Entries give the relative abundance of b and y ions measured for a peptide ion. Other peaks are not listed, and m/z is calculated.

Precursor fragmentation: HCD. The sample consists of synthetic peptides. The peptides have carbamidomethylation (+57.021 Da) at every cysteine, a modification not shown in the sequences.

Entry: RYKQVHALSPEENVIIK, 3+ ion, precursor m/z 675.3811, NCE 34
147.113 312 y1
187.144 16 y3^2
260.197 251 y2
373.281 96 y3
406.730 504 b6^2
442.248 463 b7^2
448.267 38 b3
471.269 83 y8^2
472.349 40 y4
498.791 241 b8^2
514.785 21 y9^2
542.307 318 b9^2
576.325 84 b4
586.392 42 y5
590.833 17 b10^2
655.354 233 b11^2
675.375 469 y12^2
675.394 469 b5
715.435 49 y6
719.875 344 b12^2
776.897 999 b13^2
812.453 262 b6
826.431 360 b14^2
844.477 37 y7
882.973 66 b15^2
883.490 147 b7
941.530 258 y8
996.574 129 b8
1028.562 182 y9
1083.606 139 b9
1141.646 91 y10
1212.683 66 y11

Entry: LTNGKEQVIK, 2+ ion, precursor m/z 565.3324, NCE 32
147.113 555 y1
215.139 275 b2
260.197 281 y2
359.265 28 y3
386.203 80 b4
401.245 63 y7^2
435.738 53 b8^2
458.267 703 y8^2
487.324 81 y4
508.790 999 y9^2
616.366 222 y5
643.341 45 b6
744.461 90 y6
771.400 175 b7
801.483 349 y7
870.468 372 b8
915.526 690 y8
983.552 183 b9
1016.573 137 y9

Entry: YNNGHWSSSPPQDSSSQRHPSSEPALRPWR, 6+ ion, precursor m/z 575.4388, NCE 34
175.119 138 y1
278.114 159 b2
432.567 177 y11^3
448.267 678 y7^2
458.251 57 y3
517.210 41 b9^2
556.304 74 y9^2
572.973 63 y14^3
586.237 62 b5
599.820 159 y10^2
601.984 128 y15^3
630.994 235 y16^3
648.346 265 y11^2
660.005 573 y17^3
698.347 869 y18^3
716.876 106 y12^2
741.033 556 y19^3
773.384 999 y20^3
805.735 91 y21^3
1033.412 56 b9

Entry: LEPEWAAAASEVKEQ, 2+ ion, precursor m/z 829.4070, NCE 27
147.076 47 y1
243.134 284 b2
276.119 39 y2
340.187 17 b3
404.214 240 y3
469.229 44 b4
503.282 85 y4
632.325 44 y5
655.309 74 b5
708.344 999 y13^2
719.357 151 y6
726.346 81 b6
772.865 12 y14^2
790.394 171 y7
797.383 46 b7
861.431 183 y8
868.420 44 b8
932.468 230 y9
939.457 31 b9
1003.505 206 y10
1026.489 12 b10
1155.532 8 b11
1189.585 173 y11
1254.600 16 b12
1318.627 34 y12
1415.680 259 y13
1511.738 14 b14

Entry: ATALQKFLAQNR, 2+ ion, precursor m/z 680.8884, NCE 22
175.119 108 y1
244.129 241 b3
289.162 128 y2
357.213 296 b4
417.220 180 y3
485.272 373 b5
488.258 507 y4
502.785 116 y8^2
559.327 294 y9^2
594.846 596 y10^2
601.342 462 y5
613.367 191 b6
645.370 111 y11^2
748.410 999 y6
760.435 192 b7
873.519 215 b8
876.505 680 y7
944.556 83 b9
1004.564 396 y8
1117.648 71 y9
1186.658 49 b11

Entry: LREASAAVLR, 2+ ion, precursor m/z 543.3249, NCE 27
175.119 827 y1
270.192 238 b2
399.235 107 b3
399.727 81 b8^2
529.346 145 y5
616.378 195 y6
628.341 97 b6
687.415 323 y7
699.378 261 b7
798.447 840 b8
816.457 999 y8
911.531 799 b9

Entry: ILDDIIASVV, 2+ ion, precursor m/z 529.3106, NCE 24
118.086 999 y1
217.155 606 y2
227.175 500 b2
304.187 358 y3
570.313 406 b5
683.397 304 b6
841.467 344 b8

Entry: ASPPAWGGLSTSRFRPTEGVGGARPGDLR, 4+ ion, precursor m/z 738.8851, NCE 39
159.076 23 b2
175.119 130 y1
256.129 10 b3
279.156 7 y5^2
288.203 999 y2
300.167 3 y9^3
353.182 21 b4
403.230 6 y3
421.236 3 y8^2
449.746 3 y9^2
460.251 4 y4
527.791 21 y11^2
557.304 57 y5
610.298 12 b6
614.334 4 y17^3
642.836 3 y13^2
691.363 28 y14^2
747.378 13 b23^3
762.740 14 y22^3
781.747 27 y23^3
786.408 8 b15^2
799.412 15 b24^3
831.763 21 b25^3
837.425 70 b9
841.464 6 y8
843.774 17 y24^3
867.453 18 y25^3
885.458 15 b17^2
889.112 38 b27^3
899.804 44 y26^3
926.807 8 b28^3
1054.575 6 y11
1198.615 18 b24^2

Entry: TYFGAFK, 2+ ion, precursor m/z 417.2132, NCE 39
147.113 999 y1
265.118 122 b2
294.181 987 y2
365.218 216 y3
422.240 579 y4
569.308 526 y5
732.372 57 y6

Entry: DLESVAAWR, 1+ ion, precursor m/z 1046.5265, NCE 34
175.119 665 y1
229.118 173 b2
358.161 238 b3
361.198 132 y2
432.235 117 y3
445.193 287 b4
503.272 118 y4
544.261 105 b5
602.341 86 y5
615.298 209 b6
686.336 118 b7
689.373 600 y6
818.416 49 y7
872.415 26 b8
931.500 999 y8

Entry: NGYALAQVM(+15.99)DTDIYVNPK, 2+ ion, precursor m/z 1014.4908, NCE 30
172.072 214 b2
244.166 413 y2
335.135 999 b3
358.208 460 y3
406.172 535 b4
457.277 113 y4
519.256 88 b5
620.340 503 y5
733.424 119 y6
848.451 86 y7
949.499 115 y8
1064.526 272 y9
1211.561 308 y10
1310.630 239 y11
1438.688 254 y12
1509.725 291 y13

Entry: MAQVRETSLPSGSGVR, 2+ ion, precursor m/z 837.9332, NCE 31
175.119 789 y1
203.085 98 b2
331.143 411 b3
430.212 169 b4
586.313 226 b5
659.347 999 y7
672.865 160 y13^2
772.413 248 y15^2
772.431 248 y8
816.403 346 b7
859.463 385 y9
903.435 149 b8
960.511 504 y10
1016.519 822 b9
1089.553 640 y11
1257.626 139 b12
1401.679 263 b14
1500.748 215 b15

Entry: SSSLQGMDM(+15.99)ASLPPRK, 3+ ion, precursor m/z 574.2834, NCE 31
147.113 91 y1
175.071 130 b2
249.163 70 y4^2
262.103 41 b3
375.187 35 b4
400.267 69 y3
458.258 69 y8^2
497.319 999 y4
503.246 19 b5
515.771 41 y9^2
581.291 36 y10^2
609.802 281 y11^2
610.404 98 y5
673.831 259 y12^2
697.436 236 y6
730.373 106 y13^2
768.473 119 y7
773.889 94 y14^2
1218.597 32 y11

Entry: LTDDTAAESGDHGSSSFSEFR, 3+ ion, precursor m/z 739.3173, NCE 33
175.119 345 y1
215.139 759 b2
226.119 248 y3^2
322.187 574 y2
330.166 78 b3
451.230 103 y3
538.262 195 y4
570.757 372 y10^2
656.781 192 y12^2
685.330 129 y5
700.297 830 y13^2
764.819 403 y14^2
772.362 170 y6
800.337 969 y15^2
835.856 824 y16^2
859.394 269 y7
886.380 487 y17^2
943.893 483 y18^2
946.427 270 y8
1001.406 999 y19^2
1003.448 792 y9
1051.930 374 y20^2
1140.507 435 y10
1312.555 214 y12
1399.587 359 y13
1528.630 131 y14
1599.667 157 y15